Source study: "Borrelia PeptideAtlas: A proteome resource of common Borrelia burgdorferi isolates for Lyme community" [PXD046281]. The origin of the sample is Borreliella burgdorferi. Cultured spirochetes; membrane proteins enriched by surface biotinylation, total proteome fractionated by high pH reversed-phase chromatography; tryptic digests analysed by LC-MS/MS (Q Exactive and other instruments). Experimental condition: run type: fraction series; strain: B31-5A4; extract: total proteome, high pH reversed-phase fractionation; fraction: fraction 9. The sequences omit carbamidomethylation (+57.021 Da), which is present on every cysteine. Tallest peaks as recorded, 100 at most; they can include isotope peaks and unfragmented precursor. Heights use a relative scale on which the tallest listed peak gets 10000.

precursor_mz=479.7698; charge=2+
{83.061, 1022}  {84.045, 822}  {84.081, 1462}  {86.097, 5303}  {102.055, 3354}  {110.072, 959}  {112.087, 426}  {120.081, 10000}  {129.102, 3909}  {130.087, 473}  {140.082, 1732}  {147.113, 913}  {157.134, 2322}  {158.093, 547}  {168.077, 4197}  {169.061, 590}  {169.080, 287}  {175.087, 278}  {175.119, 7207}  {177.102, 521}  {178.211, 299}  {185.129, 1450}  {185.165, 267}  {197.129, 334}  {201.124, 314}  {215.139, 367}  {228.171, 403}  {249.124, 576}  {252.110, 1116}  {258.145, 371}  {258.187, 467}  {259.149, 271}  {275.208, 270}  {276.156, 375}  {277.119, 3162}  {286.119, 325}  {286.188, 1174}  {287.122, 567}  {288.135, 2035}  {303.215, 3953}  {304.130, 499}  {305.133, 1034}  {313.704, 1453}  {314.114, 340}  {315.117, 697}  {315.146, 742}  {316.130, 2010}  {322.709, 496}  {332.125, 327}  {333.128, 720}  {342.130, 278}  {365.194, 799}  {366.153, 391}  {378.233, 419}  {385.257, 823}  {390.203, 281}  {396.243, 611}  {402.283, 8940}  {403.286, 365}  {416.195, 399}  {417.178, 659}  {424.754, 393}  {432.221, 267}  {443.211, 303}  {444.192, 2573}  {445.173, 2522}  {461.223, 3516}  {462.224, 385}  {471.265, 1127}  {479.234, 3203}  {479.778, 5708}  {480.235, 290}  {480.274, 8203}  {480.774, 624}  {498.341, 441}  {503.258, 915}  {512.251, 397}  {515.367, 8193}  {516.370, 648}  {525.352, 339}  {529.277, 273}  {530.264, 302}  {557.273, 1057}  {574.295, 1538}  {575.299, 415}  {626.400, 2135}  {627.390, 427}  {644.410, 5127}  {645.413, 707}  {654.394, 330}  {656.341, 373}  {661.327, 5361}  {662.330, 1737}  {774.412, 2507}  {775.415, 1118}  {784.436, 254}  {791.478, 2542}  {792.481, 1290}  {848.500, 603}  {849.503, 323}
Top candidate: [Acetyl]-ANSEIVKR
Assignment confidence: 65%
Runners-up: [Acetyl]-ANESIVKR, 10%
The peaks leave doubt about the order of one residue pair.
Observed mass: 957.525 Da
Annotated peaks, taking the likeliest candidate: 402.283 -> y(3), 515.367 -> y(4), 175.119 -> y(1), 479.778 -> parent(2+), 86.097 -> imm(L/I), 644.410 -> y(5), 303.215 -> y(2), 102.055 -> imm(E), 626.400 -> y(5)-H2O, 84.081 -> imm(K-NH3), 313.704 -> y(5)-H2O(2+), 286.188 -> y(2)-NH3, 385.257 -> y(3)-NH3, 84.045 -> imm(E-H2O), 645.413 -> y(5)+i, 516.370 -> y(4)+i, 158.093 -> y(1)-NH3, 322.709 -> y(5)(2+), 258.187 -> y(4)(2+), 498.341 -> y(4)-NH3, 112.087 -> imm(R-NH3), 403.286 -> y(3)+i